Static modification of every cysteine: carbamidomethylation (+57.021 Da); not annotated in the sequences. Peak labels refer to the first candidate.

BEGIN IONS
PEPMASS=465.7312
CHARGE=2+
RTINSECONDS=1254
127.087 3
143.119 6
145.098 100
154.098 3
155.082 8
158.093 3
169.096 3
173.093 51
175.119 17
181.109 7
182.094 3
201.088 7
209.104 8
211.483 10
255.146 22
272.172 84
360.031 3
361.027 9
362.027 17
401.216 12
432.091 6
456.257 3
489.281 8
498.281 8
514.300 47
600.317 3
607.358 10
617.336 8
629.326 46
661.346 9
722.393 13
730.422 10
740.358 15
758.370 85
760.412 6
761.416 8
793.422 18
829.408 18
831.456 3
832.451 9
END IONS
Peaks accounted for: 175.119 -> y1, 272.172 -> y2, 401.216 -> y3, 514.300 -> y4, 629.326 -> y5, 758.370 -> y6, 829.408 -> y7, 173.093 -> b2, 158.093 -> y1-NH3, 255.146 -> y2-NH3, 740.358 -> y6-H2O, 155.082 -> b2-H2O, 145.098 -> a2, 201.088 -> AE internal
Potential peptides:
* TAEDLEPR | 0.99
PTMs: none
Explained intensity: 73%
Bond coverage: 7 of 7
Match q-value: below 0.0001
Observed mass: 929.448 Da
Residues the ladder does not order: none

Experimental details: The sample derives from Brucella abortus. Recorded for this sample: strain: 104-M; material: cells. Proteins were proteolysed with trypsin. Spectra from Q Exactive.